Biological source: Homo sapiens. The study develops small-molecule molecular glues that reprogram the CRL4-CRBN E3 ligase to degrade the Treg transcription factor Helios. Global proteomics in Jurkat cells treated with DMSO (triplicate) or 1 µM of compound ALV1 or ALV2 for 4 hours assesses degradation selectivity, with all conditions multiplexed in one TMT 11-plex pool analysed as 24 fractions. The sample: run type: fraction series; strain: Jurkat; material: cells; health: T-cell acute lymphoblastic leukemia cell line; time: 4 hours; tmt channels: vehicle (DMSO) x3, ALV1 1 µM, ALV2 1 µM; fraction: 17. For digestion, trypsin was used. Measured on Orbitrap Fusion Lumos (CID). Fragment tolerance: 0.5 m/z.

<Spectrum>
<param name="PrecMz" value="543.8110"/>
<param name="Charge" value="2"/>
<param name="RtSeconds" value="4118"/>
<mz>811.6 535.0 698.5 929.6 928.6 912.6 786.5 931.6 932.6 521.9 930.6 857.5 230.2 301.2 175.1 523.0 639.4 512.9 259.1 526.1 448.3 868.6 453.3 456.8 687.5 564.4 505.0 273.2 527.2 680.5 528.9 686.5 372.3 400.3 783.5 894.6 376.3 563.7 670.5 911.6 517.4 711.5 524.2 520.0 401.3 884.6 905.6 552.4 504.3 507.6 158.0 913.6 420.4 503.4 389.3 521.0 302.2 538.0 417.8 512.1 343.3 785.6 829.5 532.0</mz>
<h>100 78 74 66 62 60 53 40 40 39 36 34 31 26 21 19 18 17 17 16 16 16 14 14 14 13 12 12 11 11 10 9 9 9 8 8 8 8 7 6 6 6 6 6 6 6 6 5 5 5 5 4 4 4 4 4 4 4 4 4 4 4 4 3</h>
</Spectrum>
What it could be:
- (tmt)-AFSYLTR: 0.99
Modified residues: a TMT 6/10/11-plex tag on the N-terminus
Elemental formula: C48[13C]4H80N11[15N]O13
Monoisotopic mass: 1085.6072 Da
Precursor mass error: +0.2 ppm
Share of listed intensity explained: 47%
Bond coverage: 6 of 6
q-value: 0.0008
Species: Homo sapiens
Residues the ladder does not order: none
Ions assigned:
- b5, 811.6
- p-H2O 2+, 535.0
- b4, 698.5
- b6, 912.6
- y6, 786.5
- b1, 301.2
- y1, 175.1
- y5, 639.4
- y2-NH3, 259.1
- b2, 448.3
- a1, 273.2
- b4-H2O, 680.5
- y3-NH3, 372.3
- a5, 783.5
- b6-H2O, 894.6
- a4, 670.5
- b3-H2O, 517.4
- a6, 884.6
- y4, 552.4
- b6 iso1, 913.6
- a2, 420.4
- y3, 389.3